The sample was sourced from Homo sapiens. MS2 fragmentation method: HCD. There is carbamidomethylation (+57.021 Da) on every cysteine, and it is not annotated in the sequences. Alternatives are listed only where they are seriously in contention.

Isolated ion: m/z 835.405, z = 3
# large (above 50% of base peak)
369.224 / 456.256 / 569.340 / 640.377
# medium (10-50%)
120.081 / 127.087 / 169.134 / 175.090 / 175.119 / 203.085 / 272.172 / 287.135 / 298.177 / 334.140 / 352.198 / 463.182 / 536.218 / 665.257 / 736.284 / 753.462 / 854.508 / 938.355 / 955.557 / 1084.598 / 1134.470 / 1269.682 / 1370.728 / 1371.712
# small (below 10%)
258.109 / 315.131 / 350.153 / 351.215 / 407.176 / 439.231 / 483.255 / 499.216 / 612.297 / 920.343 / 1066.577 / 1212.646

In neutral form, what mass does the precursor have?
A neutral mass of 2503.193 Da follows from (m/z − 1.00728) × 3.

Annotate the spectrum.
| m/z | ion |
|---|---|
| 120.081 | imm F |
| 175.090 | a2 |
| 175.119 | y1 |
| 203.085 | b2 |
| 258.109 | int(QE) |
| 272.172 | y2 |
| 287.135 | int(TGQ) |
| 298.177 | int(PVT) |
| 315.131 | int(GQE) |
| 334.140 | int(FGE) |
| 350.153 | b3 |
| 351.215 | y3-H2O |
| 352.198 | y3-NH3 |
| 369.224 | y3 |
| 407.176 | b4 |
| 439.231 | y4-NH3 |
| 456.256 | y4 |
| 463.182 | int(FGEE) |
| 483.255 | int(PVTGQ) |
| 536.218 | b5 |
| 569.340 | y5 |
| 612.297 | int(PVTGQE) |
| 640.377 | y6 |
| 665.257 | b6 |
| 753.462 | y7 |
| 854.508 | y8 |
| 920.343 | b9-H2O |
| 938.355 | b9 |
| 955.557 | y9 |
| 1084.598 | y10 |
| 1134.470 | b11 |
| 1269.682 | y12 |
| 1370.728 | y13 |

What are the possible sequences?
AMFGEEASDPVTGQETTLALSPPR
Confidence in the match: firm